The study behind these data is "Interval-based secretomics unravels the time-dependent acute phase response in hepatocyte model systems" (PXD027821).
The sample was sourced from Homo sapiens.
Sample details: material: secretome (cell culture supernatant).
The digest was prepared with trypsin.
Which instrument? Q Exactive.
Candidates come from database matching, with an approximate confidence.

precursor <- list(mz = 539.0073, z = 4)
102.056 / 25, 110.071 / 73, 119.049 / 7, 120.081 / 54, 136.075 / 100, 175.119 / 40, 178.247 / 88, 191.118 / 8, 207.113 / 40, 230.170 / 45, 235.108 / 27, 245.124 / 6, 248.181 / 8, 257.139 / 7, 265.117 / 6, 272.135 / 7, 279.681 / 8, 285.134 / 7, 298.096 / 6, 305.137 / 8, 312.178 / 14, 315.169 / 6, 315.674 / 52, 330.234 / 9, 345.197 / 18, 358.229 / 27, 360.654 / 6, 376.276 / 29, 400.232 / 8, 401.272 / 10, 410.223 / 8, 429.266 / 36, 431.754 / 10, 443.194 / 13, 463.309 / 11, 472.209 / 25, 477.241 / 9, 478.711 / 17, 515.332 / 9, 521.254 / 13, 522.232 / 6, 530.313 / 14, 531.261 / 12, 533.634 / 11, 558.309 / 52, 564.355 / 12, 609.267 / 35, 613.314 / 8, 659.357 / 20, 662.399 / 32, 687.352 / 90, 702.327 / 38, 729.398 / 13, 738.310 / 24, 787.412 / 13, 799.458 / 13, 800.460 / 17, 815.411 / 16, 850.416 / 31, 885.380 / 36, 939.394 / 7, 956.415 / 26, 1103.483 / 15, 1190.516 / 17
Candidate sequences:
1. [TMT6plex]-QAEEYLSFAFEHC[Carbamidomethyl]HR - 99%
Mods: a TMT 6/10/11-plex tag on the N-terminus and carbamidomethylation on C13 | Elemental formula: C93[13C]4H138N25[15N]O28S | Monoisotopic mass: 2151.9999 Da | Precursor error: +0.1 ppm | Explained intensity: 64% | Protein: PCI domain-containing protein 2 (PCID2, Q5JVF3) | Position in protein: 228-242 | Protein's organism: Homo sapiens | Order not shown by the fragments: none
Marked peaks: [(102.056, "E immonium"), (110.071, "H immonium"), (120.081, "F immonium"), (136.075, "Y immonium"), (175.119, "y1"), (207.113, "int SF-CO"), (230.170, "whole tag"), (235.108, "int SF"), (298.096, "int HC[Carbamidomethyl]"), (305.137, "y4^2"), (312.178, "y2"), (330.234, "a1"), (358.229, "b1"), (360.654, "y5-H2O^2"), (401.272, "a2"), (429.266, "b2"), (443.194, "y6^2"), (472.209, "y3"), (478.711, "y7^2"), (530.313, "a3"), (558.309, "b3"), (609.267, "y4"), (659.357, "a4"), (687.352, "b4"), (738.310, "y5"), (850.416, "b5"), (885.380, "y6"), (939.394, "y7-NH3"), (956.415, "y7"), (1103.483, "y8"), (1190.516, "y9")]